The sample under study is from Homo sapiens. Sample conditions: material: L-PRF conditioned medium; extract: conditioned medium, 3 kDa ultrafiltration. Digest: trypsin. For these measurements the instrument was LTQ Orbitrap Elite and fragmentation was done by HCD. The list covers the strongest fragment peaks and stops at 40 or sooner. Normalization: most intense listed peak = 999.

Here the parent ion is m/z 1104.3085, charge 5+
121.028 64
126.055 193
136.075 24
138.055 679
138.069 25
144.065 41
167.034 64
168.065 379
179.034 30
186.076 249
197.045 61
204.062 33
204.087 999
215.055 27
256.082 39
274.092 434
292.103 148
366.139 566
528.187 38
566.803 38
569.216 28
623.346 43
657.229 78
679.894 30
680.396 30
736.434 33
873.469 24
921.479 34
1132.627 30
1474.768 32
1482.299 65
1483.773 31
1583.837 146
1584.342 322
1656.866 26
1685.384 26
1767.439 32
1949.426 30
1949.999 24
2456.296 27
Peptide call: unassigned